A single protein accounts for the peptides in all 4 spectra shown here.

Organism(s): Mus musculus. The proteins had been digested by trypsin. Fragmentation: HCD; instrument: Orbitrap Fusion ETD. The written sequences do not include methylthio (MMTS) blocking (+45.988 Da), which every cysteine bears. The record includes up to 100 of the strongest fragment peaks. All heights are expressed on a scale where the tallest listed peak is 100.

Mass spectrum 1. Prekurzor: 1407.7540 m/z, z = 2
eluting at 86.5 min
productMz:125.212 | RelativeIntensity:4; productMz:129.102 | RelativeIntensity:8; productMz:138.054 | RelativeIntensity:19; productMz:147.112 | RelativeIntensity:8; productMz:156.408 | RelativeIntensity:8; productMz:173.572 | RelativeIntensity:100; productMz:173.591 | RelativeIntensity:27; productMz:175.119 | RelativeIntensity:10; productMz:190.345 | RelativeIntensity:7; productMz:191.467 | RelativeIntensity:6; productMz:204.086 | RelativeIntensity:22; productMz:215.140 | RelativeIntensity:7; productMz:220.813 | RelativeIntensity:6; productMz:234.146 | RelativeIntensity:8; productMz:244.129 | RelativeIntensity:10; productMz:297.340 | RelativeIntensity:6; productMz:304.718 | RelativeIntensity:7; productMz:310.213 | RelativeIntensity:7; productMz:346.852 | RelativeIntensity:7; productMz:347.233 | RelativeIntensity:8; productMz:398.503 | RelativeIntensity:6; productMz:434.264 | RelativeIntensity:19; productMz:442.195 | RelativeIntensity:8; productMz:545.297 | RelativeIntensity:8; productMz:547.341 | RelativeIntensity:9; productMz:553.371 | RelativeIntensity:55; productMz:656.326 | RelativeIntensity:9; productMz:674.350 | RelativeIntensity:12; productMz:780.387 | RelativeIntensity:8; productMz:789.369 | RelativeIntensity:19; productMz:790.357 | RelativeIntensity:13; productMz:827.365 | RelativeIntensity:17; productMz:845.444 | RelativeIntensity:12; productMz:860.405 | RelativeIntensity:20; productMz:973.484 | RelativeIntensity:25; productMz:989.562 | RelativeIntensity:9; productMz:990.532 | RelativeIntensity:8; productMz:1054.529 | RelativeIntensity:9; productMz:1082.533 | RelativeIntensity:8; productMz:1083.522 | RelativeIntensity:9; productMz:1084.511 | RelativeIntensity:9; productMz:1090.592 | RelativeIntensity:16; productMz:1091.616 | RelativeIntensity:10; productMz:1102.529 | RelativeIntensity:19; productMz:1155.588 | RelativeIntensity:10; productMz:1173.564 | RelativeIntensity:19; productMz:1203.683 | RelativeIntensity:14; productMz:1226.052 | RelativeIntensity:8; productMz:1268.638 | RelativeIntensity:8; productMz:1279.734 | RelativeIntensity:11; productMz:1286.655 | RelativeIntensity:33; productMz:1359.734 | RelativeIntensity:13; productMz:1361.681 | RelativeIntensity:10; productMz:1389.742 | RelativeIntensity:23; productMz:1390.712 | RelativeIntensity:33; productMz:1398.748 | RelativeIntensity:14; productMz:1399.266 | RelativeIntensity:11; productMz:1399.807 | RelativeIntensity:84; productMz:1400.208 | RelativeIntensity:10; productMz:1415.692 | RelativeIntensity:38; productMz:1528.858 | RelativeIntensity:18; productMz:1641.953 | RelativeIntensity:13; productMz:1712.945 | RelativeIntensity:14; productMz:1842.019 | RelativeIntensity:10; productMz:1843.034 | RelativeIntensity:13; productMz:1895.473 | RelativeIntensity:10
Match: LTDKSEDALEALEPVLTSQNILSISK
ID confidence: confident
Annotated peaks:
y1-H2O 129.102
y1 147.112
b2 215.140
y2 234.146
int. DK 244.129
int. PVL 310.213
y3 347.233
y4 434.264
b5 545.297
y5 547.341
b6-H2O 656.326
b7 789.369
b8 860.405
b9 973.484
y9 989.562
b10-H2O 1084.511
y10 1090.592
b10 1102.529
b11 1173.564
y11 1203.683
b12-H2O 1268.638
b12 1286.655
prec-H2O++ 1398.748
prec-NH3++ 1399.266
y13 1399.807
b13 1415.692
y14 1528.858
y15 1641.953
y16 1712.945
y17 1842.019
y17 isotope 1843.034

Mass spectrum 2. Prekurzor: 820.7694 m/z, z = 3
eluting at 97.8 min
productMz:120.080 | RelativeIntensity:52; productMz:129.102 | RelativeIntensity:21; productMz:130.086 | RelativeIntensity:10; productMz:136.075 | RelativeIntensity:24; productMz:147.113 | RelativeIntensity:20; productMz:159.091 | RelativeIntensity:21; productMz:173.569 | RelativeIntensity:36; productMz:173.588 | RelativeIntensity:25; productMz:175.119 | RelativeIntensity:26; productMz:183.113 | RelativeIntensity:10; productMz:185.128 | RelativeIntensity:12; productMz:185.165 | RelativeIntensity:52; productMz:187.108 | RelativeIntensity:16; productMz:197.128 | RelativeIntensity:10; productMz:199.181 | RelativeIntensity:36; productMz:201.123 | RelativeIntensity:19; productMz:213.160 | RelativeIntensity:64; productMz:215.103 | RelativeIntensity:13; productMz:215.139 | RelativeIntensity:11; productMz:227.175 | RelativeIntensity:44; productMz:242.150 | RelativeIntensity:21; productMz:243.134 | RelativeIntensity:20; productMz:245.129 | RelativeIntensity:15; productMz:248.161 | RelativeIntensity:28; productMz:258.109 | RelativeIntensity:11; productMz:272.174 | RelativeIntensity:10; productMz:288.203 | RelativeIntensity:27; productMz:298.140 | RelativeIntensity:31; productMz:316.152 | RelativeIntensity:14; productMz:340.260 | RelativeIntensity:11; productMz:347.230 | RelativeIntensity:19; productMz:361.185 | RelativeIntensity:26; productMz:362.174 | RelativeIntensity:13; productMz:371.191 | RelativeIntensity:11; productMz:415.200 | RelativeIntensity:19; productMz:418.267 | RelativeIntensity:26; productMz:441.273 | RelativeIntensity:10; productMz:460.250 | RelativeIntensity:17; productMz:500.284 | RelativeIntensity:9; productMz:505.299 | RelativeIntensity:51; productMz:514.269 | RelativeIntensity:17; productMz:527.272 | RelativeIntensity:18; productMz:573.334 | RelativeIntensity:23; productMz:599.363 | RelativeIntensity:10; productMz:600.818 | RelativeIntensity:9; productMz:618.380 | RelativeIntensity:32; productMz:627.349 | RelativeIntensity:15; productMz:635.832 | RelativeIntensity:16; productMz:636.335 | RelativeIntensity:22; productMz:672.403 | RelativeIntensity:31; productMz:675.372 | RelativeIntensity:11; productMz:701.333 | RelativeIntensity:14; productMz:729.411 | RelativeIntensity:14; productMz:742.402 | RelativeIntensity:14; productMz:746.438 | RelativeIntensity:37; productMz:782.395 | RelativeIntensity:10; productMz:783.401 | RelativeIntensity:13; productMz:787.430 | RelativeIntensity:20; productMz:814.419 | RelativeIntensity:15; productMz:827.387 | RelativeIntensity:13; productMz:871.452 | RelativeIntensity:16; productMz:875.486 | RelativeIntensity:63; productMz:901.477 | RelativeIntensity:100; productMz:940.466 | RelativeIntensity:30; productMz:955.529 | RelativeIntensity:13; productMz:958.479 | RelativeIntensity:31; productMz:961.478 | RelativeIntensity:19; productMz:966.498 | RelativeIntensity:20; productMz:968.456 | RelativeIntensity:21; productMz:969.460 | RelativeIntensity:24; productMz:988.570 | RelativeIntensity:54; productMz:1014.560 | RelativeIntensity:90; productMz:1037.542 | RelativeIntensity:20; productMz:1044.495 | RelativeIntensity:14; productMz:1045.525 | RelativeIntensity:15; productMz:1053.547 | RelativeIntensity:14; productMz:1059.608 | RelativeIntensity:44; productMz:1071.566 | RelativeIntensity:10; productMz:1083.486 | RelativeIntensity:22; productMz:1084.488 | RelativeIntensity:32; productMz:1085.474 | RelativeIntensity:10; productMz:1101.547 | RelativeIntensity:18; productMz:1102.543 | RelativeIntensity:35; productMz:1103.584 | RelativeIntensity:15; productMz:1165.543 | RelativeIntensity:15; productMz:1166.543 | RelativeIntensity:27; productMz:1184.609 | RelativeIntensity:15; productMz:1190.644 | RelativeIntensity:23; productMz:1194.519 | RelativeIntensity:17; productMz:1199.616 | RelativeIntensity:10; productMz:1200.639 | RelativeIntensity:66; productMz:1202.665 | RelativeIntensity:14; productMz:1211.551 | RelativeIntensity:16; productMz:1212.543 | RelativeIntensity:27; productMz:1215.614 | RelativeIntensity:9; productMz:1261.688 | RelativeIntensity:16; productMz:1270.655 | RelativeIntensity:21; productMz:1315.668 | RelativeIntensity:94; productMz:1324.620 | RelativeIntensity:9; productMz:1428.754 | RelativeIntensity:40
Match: LLLESGEESLQAMALEQISAVTK
ID confidence: confident
Annotated peaks:
y1-H2O 129.102
y1-NH3 130.086
y1 147.113
a2 199.181
y4-NH3++ 201.123
b2 227.175
y2 248.161
b3 340.260
y3 347.230
int. LEQ 371.191
y4 418.267
y5 505.299
y6 618.380
y7-NH3 729.411
b7 742.402
y7 746.438
b8 871.452
y8 875.486
b9-H2O 940.466
b9 958.479
y9 988.570
b10-H2O 1053.547
y10 1059.608
b10 1071.566
y11 1190.644
b11 1199.616
y12 1261.688
b12 1270.655

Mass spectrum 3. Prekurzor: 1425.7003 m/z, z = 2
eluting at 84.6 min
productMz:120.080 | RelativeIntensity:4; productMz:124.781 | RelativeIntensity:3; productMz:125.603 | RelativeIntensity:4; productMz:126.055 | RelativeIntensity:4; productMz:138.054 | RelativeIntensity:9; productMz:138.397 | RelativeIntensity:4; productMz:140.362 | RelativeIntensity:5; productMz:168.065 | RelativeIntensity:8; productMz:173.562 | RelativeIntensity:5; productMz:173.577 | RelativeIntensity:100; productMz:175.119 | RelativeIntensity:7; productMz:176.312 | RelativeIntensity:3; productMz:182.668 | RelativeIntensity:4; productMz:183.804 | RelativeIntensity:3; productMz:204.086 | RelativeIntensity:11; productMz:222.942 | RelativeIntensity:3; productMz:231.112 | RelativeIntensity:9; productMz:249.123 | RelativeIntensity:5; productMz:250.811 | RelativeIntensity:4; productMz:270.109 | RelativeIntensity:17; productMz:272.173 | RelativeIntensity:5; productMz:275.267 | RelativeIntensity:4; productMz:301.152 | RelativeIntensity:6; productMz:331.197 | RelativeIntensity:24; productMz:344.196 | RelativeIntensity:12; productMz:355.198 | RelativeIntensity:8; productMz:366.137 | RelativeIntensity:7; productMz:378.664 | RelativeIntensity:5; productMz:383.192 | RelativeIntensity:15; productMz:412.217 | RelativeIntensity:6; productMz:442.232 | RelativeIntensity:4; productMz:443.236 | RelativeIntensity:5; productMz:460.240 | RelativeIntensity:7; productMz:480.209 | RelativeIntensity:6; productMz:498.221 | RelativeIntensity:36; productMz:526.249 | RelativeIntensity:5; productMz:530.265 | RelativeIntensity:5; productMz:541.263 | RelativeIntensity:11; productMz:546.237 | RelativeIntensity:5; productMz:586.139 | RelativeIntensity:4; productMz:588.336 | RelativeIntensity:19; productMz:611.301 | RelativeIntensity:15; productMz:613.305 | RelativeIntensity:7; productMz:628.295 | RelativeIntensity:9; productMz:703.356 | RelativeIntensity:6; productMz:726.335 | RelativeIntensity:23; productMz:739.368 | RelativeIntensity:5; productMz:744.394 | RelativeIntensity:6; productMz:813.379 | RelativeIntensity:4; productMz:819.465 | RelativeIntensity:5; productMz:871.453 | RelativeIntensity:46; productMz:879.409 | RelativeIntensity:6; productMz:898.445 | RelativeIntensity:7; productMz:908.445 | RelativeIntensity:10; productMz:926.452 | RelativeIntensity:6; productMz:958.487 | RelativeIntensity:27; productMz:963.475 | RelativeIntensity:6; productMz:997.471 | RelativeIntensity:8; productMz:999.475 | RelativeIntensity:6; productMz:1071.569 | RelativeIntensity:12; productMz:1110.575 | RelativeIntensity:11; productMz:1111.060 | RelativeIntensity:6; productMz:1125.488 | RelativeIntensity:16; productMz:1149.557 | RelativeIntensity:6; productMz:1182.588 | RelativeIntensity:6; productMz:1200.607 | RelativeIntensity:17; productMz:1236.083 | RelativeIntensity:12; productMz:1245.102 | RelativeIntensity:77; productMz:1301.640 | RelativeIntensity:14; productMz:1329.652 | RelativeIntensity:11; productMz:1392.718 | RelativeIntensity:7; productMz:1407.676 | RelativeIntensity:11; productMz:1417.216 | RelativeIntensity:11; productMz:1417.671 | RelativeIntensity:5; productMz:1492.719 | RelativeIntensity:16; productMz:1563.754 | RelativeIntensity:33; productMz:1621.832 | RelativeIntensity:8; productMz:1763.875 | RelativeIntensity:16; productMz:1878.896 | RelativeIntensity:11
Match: FTLPGDIDIDSIAYEELSPADKEPSK
ID confidence: confident
Annotated peaks:
immonium F 120.080
b2-H2O 231.112
b2 249.123
int. PGD 270.109
y3 331.197
b3-H2O 344.196
int. KEP 355.198
int. LPGD 383.192
int. PADK 412.217
y4-H2O 442.232
y4 460.240
int. PGDID 498.221
int. PADKE 541.263
y5 588.336
int. PGDIDI 611.301
y6 703.356
b7 744.394
y8 871.453
y9 958.487
y10 1071.569
y11 1200.607
y23++ 1245.102
y24++ 1301.640
y12 1329.652
y13 1492.719
y14 1563.754
y16 1763.875
y17 1878.896

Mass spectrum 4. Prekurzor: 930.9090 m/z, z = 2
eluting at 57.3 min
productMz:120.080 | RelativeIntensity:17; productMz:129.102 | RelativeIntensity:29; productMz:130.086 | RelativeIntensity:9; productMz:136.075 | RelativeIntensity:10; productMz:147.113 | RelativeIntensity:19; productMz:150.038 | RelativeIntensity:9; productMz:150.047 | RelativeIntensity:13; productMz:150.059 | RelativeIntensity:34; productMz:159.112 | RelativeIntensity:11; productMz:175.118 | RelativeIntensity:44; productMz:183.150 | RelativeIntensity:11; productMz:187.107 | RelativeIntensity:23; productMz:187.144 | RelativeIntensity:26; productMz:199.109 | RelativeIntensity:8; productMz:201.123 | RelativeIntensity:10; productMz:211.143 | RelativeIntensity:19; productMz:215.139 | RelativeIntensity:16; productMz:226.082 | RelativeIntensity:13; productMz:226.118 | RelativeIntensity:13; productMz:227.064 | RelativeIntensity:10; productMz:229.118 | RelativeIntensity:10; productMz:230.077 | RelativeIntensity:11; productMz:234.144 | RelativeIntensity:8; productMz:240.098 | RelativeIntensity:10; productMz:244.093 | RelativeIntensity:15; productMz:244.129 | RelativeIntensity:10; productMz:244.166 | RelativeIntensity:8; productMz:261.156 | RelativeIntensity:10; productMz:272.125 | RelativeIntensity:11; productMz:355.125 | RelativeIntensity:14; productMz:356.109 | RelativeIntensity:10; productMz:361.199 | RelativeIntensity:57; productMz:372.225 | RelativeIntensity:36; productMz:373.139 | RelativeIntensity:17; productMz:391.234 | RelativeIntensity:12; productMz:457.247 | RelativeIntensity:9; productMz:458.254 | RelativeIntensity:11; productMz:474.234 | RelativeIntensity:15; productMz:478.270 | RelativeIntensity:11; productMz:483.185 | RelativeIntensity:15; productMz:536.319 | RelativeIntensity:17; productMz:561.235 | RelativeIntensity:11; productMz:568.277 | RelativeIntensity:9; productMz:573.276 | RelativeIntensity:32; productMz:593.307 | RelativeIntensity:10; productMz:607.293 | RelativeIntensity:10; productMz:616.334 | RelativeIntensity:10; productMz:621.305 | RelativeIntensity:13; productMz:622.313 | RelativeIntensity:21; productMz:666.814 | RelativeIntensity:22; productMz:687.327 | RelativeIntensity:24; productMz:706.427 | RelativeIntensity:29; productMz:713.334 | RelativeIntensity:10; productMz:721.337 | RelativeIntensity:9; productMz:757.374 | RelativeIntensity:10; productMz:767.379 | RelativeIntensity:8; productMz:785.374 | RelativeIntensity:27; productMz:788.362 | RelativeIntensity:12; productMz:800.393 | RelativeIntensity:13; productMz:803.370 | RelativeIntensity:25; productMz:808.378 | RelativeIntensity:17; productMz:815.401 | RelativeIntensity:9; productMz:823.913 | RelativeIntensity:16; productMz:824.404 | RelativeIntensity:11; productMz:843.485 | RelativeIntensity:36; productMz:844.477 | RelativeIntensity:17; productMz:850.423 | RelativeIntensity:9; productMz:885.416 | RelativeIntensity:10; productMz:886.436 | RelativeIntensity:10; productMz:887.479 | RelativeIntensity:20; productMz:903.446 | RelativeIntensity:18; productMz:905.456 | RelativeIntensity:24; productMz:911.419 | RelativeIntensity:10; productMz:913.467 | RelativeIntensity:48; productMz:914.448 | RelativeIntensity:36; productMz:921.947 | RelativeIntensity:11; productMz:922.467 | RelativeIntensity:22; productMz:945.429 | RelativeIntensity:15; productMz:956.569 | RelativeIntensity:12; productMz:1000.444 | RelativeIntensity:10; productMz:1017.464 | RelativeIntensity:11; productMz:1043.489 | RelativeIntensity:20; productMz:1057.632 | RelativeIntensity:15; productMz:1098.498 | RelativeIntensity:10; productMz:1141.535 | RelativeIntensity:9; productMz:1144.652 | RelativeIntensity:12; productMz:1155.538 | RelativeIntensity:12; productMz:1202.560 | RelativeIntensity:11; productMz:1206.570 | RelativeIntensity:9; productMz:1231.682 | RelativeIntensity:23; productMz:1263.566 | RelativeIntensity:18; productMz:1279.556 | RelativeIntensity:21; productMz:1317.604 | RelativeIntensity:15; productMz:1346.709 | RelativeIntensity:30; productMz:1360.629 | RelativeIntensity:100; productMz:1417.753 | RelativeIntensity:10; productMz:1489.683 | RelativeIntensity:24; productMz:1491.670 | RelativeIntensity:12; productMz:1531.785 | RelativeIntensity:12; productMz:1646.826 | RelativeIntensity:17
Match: QDEQPGYNELNPDWR
ID confidence: confident
Annotated peaks:
immonium Y 136.075
y1 175.118
b2-H2O 226.082
b2-NH3 227.064
b2 244.093
b3-H2O 355.125
b3-NH3 356.109
y2 361.199
b3 373.139
b4-H2O 483.185
int. PGYNE 561.235
y4 573.276
y5 687.327
y6 800.393
y7-H2O 911.419
y8 1043.489
y9 1206.570
y10 1263.566
y11 1360.629

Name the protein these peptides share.
Neuroblastoma amplified sequence (Nbas, E9Q411).